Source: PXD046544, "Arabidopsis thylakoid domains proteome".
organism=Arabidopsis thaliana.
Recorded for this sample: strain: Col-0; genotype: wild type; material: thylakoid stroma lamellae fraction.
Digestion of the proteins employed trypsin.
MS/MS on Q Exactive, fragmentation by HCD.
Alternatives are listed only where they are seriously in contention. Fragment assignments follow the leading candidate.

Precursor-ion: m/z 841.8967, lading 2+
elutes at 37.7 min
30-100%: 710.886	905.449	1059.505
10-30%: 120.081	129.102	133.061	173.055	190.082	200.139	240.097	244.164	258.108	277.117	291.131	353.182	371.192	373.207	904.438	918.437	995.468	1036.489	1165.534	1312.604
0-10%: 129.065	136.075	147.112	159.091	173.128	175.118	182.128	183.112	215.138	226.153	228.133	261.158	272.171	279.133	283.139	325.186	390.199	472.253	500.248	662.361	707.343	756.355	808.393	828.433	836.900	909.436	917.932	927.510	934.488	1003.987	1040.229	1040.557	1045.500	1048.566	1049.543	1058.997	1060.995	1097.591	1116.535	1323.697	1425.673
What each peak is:
y(1): 175.118
y(7): 707.343
y(8): 808.393
y(9): 905.449
y(10): 1036.489
y(11): 1165.534
y(12): 1312.604
y(13): 1425.673
b(2): 258.108
b(3): 371.192
b(2)-H2O: 240.097
b(3)-H2O: 353.182
b(4)-H2O: 500.248
int IFE: 390.199
imm(F): 120.081
First choice: EQIFEMPTGGAAIM[Dioxidation]R (85%)
Mods: dioxidation on M14
Molecular formula: C71H115N19O24S2
Calculated mass: 1681.7804 Da
Mass error: -0.9 ppm
Matched intensity: 36%
Backbone bonds with an ion: 8 of 14
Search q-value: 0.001
Stretches of unproven order: E1-Q2, G9-M14